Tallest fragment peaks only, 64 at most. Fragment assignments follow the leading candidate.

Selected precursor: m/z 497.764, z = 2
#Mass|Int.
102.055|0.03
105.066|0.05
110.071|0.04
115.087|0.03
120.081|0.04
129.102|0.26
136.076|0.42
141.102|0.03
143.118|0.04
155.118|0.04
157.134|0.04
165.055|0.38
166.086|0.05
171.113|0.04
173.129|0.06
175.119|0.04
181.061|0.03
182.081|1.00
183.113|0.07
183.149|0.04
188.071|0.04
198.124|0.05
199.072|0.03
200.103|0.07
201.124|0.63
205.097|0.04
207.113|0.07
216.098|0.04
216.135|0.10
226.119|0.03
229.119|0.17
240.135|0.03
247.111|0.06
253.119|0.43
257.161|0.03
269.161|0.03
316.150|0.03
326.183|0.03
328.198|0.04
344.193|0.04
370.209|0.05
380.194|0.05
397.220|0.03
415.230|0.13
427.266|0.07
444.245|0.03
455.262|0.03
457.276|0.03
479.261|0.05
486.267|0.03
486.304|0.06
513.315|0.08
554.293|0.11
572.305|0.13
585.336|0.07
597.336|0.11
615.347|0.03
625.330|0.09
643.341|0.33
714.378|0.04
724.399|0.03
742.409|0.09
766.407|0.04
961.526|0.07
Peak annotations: 182.08 -> y1+, 253.12 -> y2+, 766.41 -> y7+, 229.12 -> b2+, 316.15 -> b3+, 444.25 -> b4+, 572.31 -> b5+, 643.34 -> b6+, 742.41 -> b7+, 554.29 -> b5-H2O+, 625.33 -> b6-H2O+, 724.40 -> b7-H2O+, 201.12 -> a2+, 615.35 -> a6+, 143.12 -> internal-AV-CO, 171.11 -> internal-AV, 198.12 -> internal-SK-H2O, 200.10 -> internal-QA, 216.14 -> internal-SK, 257.16 -> internal-KQ, 326.18 -> internal-SKQ-H2O, 328.20 -> internal-KQA, 344.19 -> internal-SKQ, 370.21 -> internal-QAVA, 415.23 -> internal-SKQA, 427.27 -> internal-KQAV, 457.28 -> internal-LSKQ, 136.08 -> imm(Y)
Assignment: DLSKQAVAY
Posterior probability: 99%
Other candidates: none
Molecular formula: C44H71N11O15
Calculated mass: 993.5131 Da
Bond coverage: 7 of 8
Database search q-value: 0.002
Source protein: ATP synthase subunit alpha, mitochondrial (atp-1, Q9XXK1)
Residues: 298-306
Species: Caenorhabditis elegans
Peptide ends: one end was not made by the enzyme
Stretches of unproven order: D1-L2

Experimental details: Species of origin: Caenorhabditis elegans. Sample details: strain: syp-4::ha(ie29); gfp::cosa-1(meIs8); genotype: HA-tagged SYP-4, GFP-tagged COSA-1; material: meiotic nuclei from germline; time: young adult (48 hours after L1); medium: peptone-enriched nematode growth medium with E. coli OP50; treatment: bait: anti-HA antibody (SYP-4::HA); extract: anti-HA immunoprecipitation, in-gel digestion. For digestion, chymotrypsin was used.